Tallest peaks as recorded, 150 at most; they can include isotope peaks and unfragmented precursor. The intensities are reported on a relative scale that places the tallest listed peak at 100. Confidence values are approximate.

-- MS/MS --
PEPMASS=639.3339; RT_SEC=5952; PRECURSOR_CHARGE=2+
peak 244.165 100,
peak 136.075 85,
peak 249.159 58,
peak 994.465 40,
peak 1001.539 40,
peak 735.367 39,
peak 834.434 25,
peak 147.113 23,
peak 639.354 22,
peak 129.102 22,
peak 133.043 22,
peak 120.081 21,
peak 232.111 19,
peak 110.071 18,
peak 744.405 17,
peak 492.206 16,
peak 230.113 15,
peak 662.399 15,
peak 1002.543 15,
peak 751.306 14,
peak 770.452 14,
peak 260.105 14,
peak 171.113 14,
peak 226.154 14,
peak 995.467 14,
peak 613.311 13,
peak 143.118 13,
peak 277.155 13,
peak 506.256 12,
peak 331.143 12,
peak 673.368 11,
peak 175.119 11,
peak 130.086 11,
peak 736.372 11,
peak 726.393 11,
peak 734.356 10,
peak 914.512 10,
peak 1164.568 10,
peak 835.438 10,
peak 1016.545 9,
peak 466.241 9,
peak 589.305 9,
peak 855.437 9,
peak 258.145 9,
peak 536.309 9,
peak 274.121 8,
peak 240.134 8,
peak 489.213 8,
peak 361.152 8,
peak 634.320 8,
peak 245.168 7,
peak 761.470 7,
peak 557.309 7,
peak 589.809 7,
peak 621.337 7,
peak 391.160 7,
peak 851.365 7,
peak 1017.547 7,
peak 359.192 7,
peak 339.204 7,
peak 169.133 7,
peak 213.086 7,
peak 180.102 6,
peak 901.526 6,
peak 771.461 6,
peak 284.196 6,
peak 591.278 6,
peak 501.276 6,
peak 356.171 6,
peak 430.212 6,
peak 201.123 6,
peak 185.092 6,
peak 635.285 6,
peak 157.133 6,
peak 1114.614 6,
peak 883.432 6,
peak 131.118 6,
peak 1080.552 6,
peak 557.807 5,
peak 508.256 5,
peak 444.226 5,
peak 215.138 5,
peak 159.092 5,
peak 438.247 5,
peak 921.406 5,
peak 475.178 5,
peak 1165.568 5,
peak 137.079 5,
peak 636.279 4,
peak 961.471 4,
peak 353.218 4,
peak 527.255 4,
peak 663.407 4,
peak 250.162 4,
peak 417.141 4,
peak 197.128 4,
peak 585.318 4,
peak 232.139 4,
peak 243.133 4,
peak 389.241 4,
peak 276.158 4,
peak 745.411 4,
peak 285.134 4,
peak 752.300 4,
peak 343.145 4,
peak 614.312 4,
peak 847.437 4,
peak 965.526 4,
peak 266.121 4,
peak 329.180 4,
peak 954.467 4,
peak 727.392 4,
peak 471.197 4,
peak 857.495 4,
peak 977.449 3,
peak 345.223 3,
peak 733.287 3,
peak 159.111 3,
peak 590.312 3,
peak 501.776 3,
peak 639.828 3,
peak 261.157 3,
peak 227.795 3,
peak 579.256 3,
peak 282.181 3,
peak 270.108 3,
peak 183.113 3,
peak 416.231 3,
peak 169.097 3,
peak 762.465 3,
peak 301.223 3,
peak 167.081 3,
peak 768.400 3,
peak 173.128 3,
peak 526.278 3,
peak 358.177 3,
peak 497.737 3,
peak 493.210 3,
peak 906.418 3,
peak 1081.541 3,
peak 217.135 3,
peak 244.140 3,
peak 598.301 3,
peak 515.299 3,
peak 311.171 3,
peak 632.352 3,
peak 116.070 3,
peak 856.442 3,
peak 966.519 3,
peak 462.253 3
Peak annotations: 147.113 y1 +K; 244.165 y2 +P; 359.192 y3 +D; 506.256 y4 +F; 634.320 y5 +Q; 735.367 y6 +T; 834.434 y7 +V; 994.465 y8 +C(cam); 497.737 y8++; 1164.568 y10 +GI; 171.113 b2 +LG; 284.196 b3 +I; 444.226 b4 +C(cam); 129.102 y1-H2O; 130.086 y1-NH3; 226.154 y2-H2O; 143.118 a2; 416.231 a4; 311.171 int. VTQ-H2O; 329.180 int. VTQ; 331.143 int. GIC(cam); 343.145 int. C(cam)VT-H2O; 361.152 int. C(cam)VT; 391.160 int. QFD; 430.212 int. GIC(cam)V; 489.213 int. C(cam)VTQ; 492.206 int. TQFD; 120.081 F immonium; 133.043 C(cam) immonium; 245.168 y2 M+1; 493.210 int. TQFD M+1; 736.372 y6 M+1; 835.438 y7 M+1; 995.467 y8 M+1; 1165.568 y10 M+1
ID: LGIC(cam)VTQFDPK
Posterior probability: 99%
Not ruled out: n/a
Chemical formula: C57H92N14O17S
Error: +3.7 ppm
Share of listed intensity explained: 37%
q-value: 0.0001
Protein match: Selenocysteine-specific elongation factor (Eefsec, Q9JHW4)
Species: Mus musculus
Likely co-fragmented peptide: HQLEIFDALGSQAC(cam)SNK [z=3] - 261.157 y2; 579.256 y5; 621.337 b5; 768.400 b6; 851.365 y8; 883.432 b7; 954.467 b8

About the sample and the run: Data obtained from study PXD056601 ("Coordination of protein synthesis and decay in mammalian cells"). The analysed material came from Mus musculus. Protein digestion was performed with trypsin. Fragment spectra were generated by HCD and measured on Orbitrap Exploris 480.